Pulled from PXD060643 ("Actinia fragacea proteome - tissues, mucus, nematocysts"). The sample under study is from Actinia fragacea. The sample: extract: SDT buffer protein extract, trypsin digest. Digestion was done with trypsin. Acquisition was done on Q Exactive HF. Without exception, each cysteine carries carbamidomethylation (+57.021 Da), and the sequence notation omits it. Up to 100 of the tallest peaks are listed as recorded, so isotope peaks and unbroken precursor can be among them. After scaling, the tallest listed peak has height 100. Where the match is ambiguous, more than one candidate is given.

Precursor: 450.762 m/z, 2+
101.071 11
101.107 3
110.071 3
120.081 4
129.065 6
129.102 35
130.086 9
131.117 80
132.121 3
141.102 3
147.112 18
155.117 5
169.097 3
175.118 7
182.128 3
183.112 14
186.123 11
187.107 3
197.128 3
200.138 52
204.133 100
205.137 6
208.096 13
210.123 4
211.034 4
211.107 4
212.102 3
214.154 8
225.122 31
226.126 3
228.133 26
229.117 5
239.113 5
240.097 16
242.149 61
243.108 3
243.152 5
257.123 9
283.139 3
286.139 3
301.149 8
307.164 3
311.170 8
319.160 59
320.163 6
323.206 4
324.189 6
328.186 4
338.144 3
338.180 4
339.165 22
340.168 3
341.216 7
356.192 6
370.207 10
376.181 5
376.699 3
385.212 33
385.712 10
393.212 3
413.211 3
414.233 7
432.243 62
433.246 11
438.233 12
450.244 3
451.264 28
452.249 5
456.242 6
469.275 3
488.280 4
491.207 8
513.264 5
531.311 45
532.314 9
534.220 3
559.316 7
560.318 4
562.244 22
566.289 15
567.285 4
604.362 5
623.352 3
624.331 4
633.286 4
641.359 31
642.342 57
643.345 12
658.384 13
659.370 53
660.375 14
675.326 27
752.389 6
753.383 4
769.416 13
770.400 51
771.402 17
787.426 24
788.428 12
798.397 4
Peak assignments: y1 +K (147.112) | y2 +G (204.133) | y3 +D (319.160) | y4 +L (432.243) | y5 +V (531.311) | y6 +Q (659.370) | y7 +Q (787.426) | b2 +IQ (242.149) | b3 +Q (370.207) | b4 +V (469.275) | y1-H2O (129.102) | y1-NH3 (130.086) | y2-H2O (186.123) | y2-NH3 (187.107) | y3-H2O (301.149) | y4-H2O (414.233) | y6-H2O (641.359) | y6-NH3 (642.342) | y7-H2O (769.416) | y7-NH3 (770.400) | y7-H2O^2 (385.212) | b2-NH3 (225.122) | a2 (214.154) | internal LD (229.117) | internal QQ (257.123) | internal LDG (286.139) | internal VLD (328.186) | internal QQV (356.192) | internal QVLD (456.242) | Q immonium (101.071) | K immonium (101.107) | y2 M+1 (205.137) | b2-NH3 M+1 (226.126) | b2 M+1 (243.152) | y3 M+1 (320.163) | y7-H2O^2 M+1 (385.712) | y4 M+1 (433.246) | y5 M+1 (532.314) | y6-NH3 M+1 (643.345) | y6 M+1 (660.375) | y7-NH3 M+1 (771.402) | y7 M+1 (788.428)
Putative peptide: IQQVLDGK - confident, 99%
PTMs: none | Molecular formula: C39H69N11O13 | Matched intensity: 63% | Precursor neutral mass: 899.509 Da | Order not shown by the fragments: none
Probable co-eluting peptide: NLLADNDK/2 at m/z 451.73, with b2 (228.133) | b3 (341.216) | y3 (376.181) | y4 (491.207) | y5 (562.244) | y6 (675.326)